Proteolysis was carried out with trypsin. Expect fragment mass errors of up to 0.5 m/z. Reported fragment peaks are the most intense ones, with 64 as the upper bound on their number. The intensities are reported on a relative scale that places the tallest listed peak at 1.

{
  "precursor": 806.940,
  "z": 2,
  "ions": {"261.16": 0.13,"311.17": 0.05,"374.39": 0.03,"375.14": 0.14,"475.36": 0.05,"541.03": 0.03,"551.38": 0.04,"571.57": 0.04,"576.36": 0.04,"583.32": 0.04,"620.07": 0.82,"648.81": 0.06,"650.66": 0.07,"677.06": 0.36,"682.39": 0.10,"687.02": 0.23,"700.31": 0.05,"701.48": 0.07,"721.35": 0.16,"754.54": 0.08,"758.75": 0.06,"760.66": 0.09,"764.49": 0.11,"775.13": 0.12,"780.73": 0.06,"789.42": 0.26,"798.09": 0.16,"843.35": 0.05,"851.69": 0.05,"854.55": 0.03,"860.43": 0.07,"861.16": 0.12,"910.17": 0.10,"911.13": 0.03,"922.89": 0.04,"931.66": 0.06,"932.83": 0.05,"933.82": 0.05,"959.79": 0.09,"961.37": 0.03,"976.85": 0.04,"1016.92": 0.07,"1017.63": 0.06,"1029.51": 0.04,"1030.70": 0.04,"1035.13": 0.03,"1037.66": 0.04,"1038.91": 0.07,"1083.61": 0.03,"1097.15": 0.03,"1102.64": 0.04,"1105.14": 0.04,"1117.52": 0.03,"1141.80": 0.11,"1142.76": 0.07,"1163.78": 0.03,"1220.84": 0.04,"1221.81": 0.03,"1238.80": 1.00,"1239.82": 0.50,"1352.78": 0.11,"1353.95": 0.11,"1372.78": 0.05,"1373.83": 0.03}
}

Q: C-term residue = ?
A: K, that is, lysine.

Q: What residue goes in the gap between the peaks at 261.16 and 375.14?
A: A difference of 113.98 is observed; it matches asparagine (N), residue mass 114.04.

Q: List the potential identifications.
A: M(+15.99)LNPPLNQLTSQIK
Estimated probability: 99%

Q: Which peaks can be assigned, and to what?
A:
- 261.16: b2
- 375.14: b3
- 475.36: y4
- 551.38: b5-H2O
- 571.57: y10^2+
- 576.36: y5
- 620.07: y11^2+
- 677.06: y12^2+
- 682.39: b6
- 798.09: precursor-H2O^2+
- 931.66: y8
- 1037.66: b9
- 1141.80: y10
- 1142.76: y10 13C
- 1220.84: y11-H2O
- 1238.80: y11
- 1239.82: y11 13C
- 1352.78: y12
- 1353.95: b12